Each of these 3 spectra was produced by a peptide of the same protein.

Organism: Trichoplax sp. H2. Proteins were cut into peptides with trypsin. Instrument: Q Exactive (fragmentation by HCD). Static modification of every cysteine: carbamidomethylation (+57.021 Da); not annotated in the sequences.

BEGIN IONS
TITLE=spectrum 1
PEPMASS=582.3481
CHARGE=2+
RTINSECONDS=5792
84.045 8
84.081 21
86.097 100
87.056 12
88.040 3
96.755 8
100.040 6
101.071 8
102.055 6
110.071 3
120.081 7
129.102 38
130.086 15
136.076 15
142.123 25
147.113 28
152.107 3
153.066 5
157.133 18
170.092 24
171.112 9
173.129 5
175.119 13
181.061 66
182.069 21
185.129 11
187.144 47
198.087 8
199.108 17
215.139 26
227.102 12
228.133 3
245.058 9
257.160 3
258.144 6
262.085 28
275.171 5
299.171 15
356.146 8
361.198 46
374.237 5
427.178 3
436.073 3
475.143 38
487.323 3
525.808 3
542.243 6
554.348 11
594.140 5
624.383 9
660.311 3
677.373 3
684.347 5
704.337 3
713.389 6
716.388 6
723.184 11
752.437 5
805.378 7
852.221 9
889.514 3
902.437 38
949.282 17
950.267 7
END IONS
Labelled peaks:
y1: 147.113
y2: 275.171
y3: 374.237
y4: 487.323
y5: 624.383
y6: 752.437
y9^2: 525.808
b2: 185.129
b3: 299.171
b6: 677.373
b8: 889.514
y1-18: 129.102
y1-17: 130.086
y2-18: 257.160
y2-17: 258.144
a2: 157.133
immonium Q-17: 84.045
immonium K-17: 84.081
immonium L/I: 86.097
immonium N: 87.056
immonium Q: 101.071
immonium H: 110.071
Plausible peptides:
1. LANLQHLVQK, probability 99%

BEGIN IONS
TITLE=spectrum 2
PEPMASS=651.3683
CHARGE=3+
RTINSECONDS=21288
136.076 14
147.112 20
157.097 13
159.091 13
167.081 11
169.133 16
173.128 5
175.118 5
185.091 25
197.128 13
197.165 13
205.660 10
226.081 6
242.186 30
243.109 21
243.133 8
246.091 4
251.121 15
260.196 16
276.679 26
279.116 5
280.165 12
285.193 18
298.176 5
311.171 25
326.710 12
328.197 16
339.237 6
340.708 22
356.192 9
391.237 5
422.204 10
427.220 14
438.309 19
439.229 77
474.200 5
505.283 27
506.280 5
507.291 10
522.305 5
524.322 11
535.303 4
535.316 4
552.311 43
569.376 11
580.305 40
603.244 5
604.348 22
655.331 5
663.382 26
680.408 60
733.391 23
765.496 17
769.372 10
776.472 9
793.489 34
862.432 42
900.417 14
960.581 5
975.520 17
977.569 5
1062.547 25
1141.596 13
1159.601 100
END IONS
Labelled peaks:
y1: 147.112
y2: 260.196
y3: 391.237
y4: 505.283
y5: 604.348
y6: 733.391
y7: 862.432
y8: 975.520
y9: 1062.547
y10: 1159.601
y10^2: 580.305
b2: 242.186
b3: 339.237
b4: 438.309
b5^2: 276.679
b6: 680.408
b6^2: 340.708
b7: 793.489
b9: 977.569
y10-18: 1141.596
b6-17: 663.382
b7-17: 776.472
a7: 765.496
int(PS-28): 157.097
int(PS-18): 167.081
int(PV-28): 169.133
int(PS): 185.091
int(PV): 197.128
int(NQ): 243.109
int(IE): 243.133
int(NM): 246.091
int(IPS-18): 280.165
int(IPS): 298.176
int(PVN): 311.171
int(NQI): 356.192
int(PSIE): 427.220
int(PVNQ): 439.229
int(EVNM): 474.200
int(PVNQI): 552.311
int(PSIEEV): 655.331
Plausible peptides:
1. KIPVNQIPSIEEVNMIK, probability 99%

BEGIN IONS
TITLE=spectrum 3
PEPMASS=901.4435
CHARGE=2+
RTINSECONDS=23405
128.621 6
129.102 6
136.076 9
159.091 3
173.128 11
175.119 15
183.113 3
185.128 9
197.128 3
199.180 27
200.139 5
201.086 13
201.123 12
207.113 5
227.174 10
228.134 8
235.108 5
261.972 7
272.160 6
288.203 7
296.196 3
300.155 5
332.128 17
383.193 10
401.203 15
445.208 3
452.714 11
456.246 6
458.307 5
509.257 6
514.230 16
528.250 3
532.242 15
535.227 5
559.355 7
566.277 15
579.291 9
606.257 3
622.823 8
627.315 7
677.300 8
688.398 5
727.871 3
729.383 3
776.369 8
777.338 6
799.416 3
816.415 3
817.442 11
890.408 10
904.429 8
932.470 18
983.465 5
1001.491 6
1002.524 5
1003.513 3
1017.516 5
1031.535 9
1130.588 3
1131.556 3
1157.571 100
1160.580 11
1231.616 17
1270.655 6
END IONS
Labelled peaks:
y1: 175.119
y5: 535.227
y7: 777.338
y8: 890.408
y11: 1157.571
y11^2: 579.291
y12: 1270.655
b2: 201.123
b3: 272.160
b4: 401.203
b5: 532.242
b2-18: 183.113
b4-18: 383.193
b5-18: 514.230
b6-18: 627.315
a2: 173.128
int(IL-28): 199.180
int(LN-28): 200.139
int(AE): 201.086
int(IL): 227.174
int(LN): 228.134
int(VAE): 300.155
int(AEM): 332.128
int(AEMI): 445.208
Plausible peptides:
1. TVAEMIPGILNQMGGDR, probability 90%

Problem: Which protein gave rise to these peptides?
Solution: Transcription factor BTF3 (TRIADDRAFT_64133, B3S3N5, Trichoplax adhaerens).

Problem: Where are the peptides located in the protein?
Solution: KIPVNQIPSIEEVNMIK (48-64), TVAEMIPGILNQMGGDR (96-112), LANLQHLVQK (113-122).

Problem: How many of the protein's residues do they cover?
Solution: 28%, that is 44 of 156 residues.